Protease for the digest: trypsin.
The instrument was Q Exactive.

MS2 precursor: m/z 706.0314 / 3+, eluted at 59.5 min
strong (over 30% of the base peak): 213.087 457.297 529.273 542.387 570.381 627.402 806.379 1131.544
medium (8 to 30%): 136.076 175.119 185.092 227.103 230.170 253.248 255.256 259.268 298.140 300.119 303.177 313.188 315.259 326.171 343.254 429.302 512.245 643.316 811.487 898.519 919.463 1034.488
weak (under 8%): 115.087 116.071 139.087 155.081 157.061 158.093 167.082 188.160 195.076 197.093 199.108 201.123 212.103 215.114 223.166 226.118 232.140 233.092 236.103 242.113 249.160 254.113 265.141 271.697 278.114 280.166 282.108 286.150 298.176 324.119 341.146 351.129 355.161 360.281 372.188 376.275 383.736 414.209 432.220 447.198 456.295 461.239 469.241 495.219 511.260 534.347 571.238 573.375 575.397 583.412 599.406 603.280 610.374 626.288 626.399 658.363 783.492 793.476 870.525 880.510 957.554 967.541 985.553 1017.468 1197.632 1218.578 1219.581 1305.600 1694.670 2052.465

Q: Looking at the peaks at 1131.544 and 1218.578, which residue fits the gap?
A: Peak-to-peak difference 87.034; matches serine (S), residue mass 87.032.

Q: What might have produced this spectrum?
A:
1. [+229.1629]-LNIGPSSSPDIYNPEAGR	99%

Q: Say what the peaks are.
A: 175.119 -> y1 | 232.140 -> y2 | 303.177 -> y3 | 432.220 -> y4 | 529.273 -> y5 | 265.141 -> y5 2+ | 643.316 -> y6 | 806.379 -> y7 | 919.463 -> y8 | 1034.488 -> y9 | 1131.544 -> y10 | 1218.578 -> y11 | 1305.600 -> y12 | 343.254 -> b1 | 457.297 -> b2 | 570.381 -> b3 | 627.402 -> b4 | 811.487 -> b6 | 898.519 -> b7 | 985.553 -> b8 | 1197.632 -> b10 | 158.093 -> y1-NH3 | 215.114 -> y2-NH3 | 286.150 -> y3-NH3 | 414.209 -> y4-H2O | 511.260 -> y5-H2O | 512.245 -> y5-NH3 | 626.288 -> y6-NH3 | 1017.468 -> y9-NH3 | 610.374 -> b4-NH3 | 793.476 -> b6-H2O | 880.510 -> b7-H2O | 967.541 -> b8-H2O | 315.259 -> a1 | 429.302 -> a2 | 542.387 -> a3 | 599.406 -> a4 | 783.492 -> a6 | 870.525 -> a7 | 957.554 -> a8 | 155.081 -> int. GP | 167.082 -> int. PS-H2O | 185.092 -> int. PS | 199.108 -> int. PE-CO | 212.103 -> int. NP | 213.087 -> int. PD | 227.103 -> int. PE | 242.113 -> int. GPS | 278.114 -> int. YN | 282.108 -> int. SPD-H2O | 298.140 -> int. PEA | 300.119 -> int. SPD | 326.171 -> int. PDI | 341.146 -> int. NPE | 355.161 -> int. PEAG | 571.238 -> int. PSSSPD | 603.280 -> int. PDIYN | 136.076 -> Y immonium | 230.170 -> cleaved tag | 1219.581 -> y11 isotope